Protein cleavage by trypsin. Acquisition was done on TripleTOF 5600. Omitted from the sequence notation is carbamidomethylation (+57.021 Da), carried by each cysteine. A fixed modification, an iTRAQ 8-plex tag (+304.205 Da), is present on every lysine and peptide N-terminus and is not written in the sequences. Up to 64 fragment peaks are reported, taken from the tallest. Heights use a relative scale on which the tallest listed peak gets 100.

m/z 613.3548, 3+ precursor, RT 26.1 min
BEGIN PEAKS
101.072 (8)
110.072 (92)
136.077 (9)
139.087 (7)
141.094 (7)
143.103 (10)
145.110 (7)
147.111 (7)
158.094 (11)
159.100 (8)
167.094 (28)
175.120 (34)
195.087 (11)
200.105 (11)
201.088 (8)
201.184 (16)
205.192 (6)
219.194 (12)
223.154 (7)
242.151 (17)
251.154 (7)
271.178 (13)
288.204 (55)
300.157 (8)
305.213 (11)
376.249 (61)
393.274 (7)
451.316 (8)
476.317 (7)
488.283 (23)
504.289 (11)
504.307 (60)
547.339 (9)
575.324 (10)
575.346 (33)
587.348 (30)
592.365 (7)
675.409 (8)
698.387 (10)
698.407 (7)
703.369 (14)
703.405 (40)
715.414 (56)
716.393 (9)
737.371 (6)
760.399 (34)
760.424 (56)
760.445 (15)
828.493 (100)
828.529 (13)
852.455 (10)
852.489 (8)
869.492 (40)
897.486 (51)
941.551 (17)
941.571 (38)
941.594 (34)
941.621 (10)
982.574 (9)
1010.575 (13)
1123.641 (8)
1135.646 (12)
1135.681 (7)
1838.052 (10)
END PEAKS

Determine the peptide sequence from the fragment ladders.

Precursor (3+) at m/z 613.3548: neutral mass 1837.043 Da.

We read the y series from the C-terminus, starting from water plus a proton (19.018):
y1 175.120: +156.102 = R
y2 288.204: +113.084 = L/I
y4 488.283: +200.079 = a gap that fits A + E (order open)
y5 587.348: +99.065 = V
y6 715.414: +128.066 = Q
y7 828.493: +113.079 = L/I
y8 941.571: +113.078 = L/I
y10 1135.646: +194.075 = a gap that fits G + H (order open)
MH+ exceeds the last y ion by 702.40, corresponding to an open gap

Reading the b ions from the N-terminus, with a proton (1.007) as the start:
b1 376.249: +375.242 = A with the terminal +304.21
b2 504.307: +128.058 = Q
b3 575.346: +71.039 = A
b4 703.405: +128.059 = Q
b5 760.424: +57.019 = G
b6 897.486: +137.062 = H
b7 1010.575: +113.089 = L/I
b8 1123.641: +113.066 = L/I

Combined: AQAQGHLLQV{200.079}LR. These steps give only the mass of each gap. L = Leu or Ile.

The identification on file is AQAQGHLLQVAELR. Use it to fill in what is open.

- AE: calculated 200.080, observed 200.079
The whole peptide comes to 1837.048 Da, against 1837.043 measured.

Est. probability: 99%
Ion assignments:
- 175.120: y1
- 288.204: y2
- 488.283: y4
- 587.348: y5
- 715.414: y6
- 828.493: y7
- 941.571: y8
- 1135.646: y10
- 376.249: b1
- 504.307: b2
- 575.346: b3
- 703.405: b4
- 760.424: b5
- 897.486: b6
- 1010.575: b7
- 1123.641: b8
- 158.094: y1-NH3
- 271.178: y2-NH3
- 698.387: y6-NH3
- 476.317: a2
- 675.409: a4
- 869.492: a6
- 982.574: a7
- 1838.052: p
- 167.094: int(GH-CO)
- 195.087: int(GH)
- 201.088: int(AE)
- 242.151: int(LQ)
- 300.157: int(VAE)
- 101.072: immonium Q
- 110.072: immonium H
- 305.213: intact tag